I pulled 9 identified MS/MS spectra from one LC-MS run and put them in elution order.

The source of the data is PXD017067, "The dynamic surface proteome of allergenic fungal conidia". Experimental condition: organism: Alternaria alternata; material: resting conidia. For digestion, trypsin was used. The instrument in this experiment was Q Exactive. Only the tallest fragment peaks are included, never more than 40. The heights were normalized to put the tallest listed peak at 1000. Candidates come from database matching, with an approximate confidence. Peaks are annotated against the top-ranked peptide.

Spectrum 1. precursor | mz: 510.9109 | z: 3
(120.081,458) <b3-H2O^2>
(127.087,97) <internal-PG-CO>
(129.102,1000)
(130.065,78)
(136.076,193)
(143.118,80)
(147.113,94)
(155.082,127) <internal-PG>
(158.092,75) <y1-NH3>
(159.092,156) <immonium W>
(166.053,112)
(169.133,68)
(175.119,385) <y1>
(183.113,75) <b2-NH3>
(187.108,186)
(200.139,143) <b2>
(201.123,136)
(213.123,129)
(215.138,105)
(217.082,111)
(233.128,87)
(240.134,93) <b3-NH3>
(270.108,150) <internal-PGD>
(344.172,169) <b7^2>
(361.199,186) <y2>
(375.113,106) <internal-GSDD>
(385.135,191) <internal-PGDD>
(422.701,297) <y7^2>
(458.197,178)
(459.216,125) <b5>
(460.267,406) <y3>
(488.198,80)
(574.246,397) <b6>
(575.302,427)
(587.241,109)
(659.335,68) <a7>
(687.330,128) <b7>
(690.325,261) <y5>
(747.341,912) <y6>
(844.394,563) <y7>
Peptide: AKGSDDLPGDDVWR (0.99)
Calculated monoisotopic mass: 1529.7110 Da | Stretches of unproven order: A1-K2, G3-D5

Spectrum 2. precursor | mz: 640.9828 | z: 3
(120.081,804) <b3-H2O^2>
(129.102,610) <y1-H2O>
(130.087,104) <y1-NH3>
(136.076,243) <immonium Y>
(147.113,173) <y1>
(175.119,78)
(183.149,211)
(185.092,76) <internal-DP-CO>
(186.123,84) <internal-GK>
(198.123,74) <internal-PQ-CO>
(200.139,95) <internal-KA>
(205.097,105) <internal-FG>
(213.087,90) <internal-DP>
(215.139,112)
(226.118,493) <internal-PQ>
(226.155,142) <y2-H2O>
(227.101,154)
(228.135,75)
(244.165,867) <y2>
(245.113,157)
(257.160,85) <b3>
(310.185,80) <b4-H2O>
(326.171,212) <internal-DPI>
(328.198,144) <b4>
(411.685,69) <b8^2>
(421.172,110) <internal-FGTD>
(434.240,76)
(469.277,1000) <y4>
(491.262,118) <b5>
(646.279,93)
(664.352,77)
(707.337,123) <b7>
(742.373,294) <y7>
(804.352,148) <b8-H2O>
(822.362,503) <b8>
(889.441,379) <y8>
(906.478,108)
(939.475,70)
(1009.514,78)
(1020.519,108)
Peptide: AGKAYTDDPIFGTDPQPK (0.99)
Calculated monoisotopic mass: 1919.9265 Da | Stretches of unproven order: A1-K3, T6-D7, P9-I10, G12-D14, P15-Q16

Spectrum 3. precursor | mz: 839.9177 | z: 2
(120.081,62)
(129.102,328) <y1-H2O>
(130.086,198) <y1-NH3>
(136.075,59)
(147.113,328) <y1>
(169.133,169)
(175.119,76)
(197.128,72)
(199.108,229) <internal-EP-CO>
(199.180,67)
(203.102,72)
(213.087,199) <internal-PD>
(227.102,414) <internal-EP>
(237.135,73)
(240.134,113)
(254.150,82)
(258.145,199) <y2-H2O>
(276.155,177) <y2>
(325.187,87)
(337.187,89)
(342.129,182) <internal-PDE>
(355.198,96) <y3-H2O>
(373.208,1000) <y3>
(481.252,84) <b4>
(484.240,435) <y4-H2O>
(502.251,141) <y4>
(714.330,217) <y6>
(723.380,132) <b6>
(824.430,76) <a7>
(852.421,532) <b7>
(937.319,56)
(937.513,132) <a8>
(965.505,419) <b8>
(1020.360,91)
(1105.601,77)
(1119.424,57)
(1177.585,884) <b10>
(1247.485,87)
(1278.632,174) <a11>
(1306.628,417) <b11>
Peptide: [+42.0106]-ANPRIEELPDEPEK (0.99)
Calculated monoisotopic mass: 1677.8210 Da | Stretches of unproven order: A1-R4, I5-E6, P9-D10

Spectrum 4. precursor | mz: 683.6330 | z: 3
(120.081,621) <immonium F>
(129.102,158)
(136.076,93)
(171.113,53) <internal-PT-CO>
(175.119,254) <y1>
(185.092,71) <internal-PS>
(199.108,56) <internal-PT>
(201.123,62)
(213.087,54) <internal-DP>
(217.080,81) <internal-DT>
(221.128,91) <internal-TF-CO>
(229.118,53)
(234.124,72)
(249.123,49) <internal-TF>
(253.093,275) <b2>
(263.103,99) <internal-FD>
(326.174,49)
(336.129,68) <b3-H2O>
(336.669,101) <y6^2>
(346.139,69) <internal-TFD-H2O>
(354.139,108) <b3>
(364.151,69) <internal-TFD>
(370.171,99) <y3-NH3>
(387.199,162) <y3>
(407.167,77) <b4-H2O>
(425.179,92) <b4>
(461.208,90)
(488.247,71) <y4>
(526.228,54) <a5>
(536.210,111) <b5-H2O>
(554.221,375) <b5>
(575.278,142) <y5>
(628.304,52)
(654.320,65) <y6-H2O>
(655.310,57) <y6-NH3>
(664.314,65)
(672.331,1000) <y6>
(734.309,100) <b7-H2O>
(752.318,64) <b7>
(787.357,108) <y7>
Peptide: DHTAEPTFDTFDPSTPDR (0.99)
Calculated monoisotopic mass: 2047.8759 Da | Stretches of unproven order: D1-H2, P6-T7, F8-F11, P16-D17

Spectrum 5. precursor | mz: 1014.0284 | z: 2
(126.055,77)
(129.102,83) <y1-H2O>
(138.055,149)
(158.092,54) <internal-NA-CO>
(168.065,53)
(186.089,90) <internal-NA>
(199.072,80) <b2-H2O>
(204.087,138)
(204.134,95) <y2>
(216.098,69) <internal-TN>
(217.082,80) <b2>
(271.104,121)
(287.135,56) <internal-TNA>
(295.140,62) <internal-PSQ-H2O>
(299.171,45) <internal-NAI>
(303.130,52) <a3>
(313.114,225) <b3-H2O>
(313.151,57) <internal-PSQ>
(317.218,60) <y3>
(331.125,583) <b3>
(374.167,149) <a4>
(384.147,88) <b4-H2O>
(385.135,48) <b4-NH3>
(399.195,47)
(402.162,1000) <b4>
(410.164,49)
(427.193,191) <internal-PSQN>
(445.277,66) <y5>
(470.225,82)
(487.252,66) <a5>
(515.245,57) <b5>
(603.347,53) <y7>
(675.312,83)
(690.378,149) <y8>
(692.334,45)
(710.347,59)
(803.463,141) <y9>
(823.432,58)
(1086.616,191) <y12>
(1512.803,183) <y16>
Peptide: DTNAIPSQNPSVISSAGAIGK (0.99)
Calculated monoisotopic mass: 2026.0331 Da | Stretches of unproven order: D1-T2, P6-N9, P10-V12, S15-A16, G17-A18, G20-K21

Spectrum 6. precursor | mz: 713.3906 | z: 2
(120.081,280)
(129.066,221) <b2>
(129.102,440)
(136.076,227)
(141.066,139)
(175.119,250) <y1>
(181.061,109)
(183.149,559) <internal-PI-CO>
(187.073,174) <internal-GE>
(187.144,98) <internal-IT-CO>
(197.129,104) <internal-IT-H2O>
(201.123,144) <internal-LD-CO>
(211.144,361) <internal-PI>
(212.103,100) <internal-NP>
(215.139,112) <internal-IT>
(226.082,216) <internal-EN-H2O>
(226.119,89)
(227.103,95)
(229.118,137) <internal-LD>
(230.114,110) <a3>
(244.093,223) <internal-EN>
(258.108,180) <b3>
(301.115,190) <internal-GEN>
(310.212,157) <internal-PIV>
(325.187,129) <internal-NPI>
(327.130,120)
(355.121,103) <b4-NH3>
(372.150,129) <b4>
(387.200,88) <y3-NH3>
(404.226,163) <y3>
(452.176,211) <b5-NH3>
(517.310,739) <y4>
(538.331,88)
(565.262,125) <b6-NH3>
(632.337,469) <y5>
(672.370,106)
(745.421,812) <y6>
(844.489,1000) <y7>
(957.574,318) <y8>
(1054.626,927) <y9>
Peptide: AGENPIVLDITQR (0.99)
Calculated monoisotopic mass: 1424.7623 Da | Stretches of unproven order: A1-G2, T11-Q12

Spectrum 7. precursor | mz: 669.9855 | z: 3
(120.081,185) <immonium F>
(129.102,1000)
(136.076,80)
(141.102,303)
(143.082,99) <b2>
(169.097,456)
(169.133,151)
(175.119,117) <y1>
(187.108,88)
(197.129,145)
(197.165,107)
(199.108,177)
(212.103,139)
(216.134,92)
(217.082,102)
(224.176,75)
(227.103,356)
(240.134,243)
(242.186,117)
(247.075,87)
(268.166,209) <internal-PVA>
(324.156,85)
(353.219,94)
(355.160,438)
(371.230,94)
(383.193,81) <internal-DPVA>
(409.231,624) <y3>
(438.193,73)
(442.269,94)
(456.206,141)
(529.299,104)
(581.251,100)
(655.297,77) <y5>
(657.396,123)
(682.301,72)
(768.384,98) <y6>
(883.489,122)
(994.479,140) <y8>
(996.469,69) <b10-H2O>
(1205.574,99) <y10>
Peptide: AAMDPVAFPNPEIMDPHR (0.90)
Calculated monoisotopic mass: 2006.9343 Da | Stretches of unproven order: M3-F8, P9-N10, P11-E12, M14-D15, P16-H17

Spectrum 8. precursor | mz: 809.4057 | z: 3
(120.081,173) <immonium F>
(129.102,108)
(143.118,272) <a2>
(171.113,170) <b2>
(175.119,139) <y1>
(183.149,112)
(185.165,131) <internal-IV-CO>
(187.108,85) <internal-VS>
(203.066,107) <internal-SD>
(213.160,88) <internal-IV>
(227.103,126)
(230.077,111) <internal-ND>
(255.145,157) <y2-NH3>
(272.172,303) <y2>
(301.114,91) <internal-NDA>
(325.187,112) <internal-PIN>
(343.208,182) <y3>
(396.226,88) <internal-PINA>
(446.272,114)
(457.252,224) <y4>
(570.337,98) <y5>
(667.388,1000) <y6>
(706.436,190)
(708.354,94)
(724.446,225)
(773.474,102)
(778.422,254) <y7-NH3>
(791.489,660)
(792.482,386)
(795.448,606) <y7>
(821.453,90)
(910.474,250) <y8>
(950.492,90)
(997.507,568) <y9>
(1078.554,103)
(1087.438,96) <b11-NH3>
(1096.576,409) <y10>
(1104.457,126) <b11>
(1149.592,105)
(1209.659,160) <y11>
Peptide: AVNDAGDNFEAIIVSDQPINAPR (0.99)
Calculated monoisotopic mass: 2425.1874 Da | Stretches of unproven order: A1-V2, N3-A11
Probably co-isolated: GVSPEAQELFDAISR (2+), giving y4 446.272, y7 821.453, y8 950.492, y9 1078.554, y10 1149.592

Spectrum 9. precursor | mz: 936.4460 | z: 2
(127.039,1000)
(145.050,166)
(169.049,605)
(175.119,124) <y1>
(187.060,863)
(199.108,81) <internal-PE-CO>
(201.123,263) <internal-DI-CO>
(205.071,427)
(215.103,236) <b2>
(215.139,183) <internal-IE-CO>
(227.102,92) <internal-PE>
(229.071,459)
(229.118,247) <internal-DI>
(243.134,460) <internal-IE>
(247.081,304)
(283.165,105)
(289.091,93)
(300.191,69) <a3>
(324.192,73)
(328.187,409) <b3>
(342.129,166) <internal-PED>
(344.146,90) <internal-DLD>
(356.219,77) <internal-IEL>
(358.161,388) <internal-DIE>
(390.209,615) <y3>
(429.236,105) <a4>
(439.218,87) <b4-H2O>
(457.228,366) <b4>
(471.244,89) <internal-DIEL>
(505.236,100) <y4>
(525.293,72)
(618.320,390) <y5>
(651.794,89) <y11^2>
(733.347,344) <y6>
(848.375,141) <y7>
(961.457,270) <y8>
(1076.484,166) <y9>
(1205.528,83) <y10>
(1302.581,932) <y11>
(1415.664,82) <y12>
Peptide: VDIELPEDLDDLDSQR (0.99)
Calculated monoisotopic mass: 1870.8796 Da | Stretches of unproven order: V1-D2, S14-Q15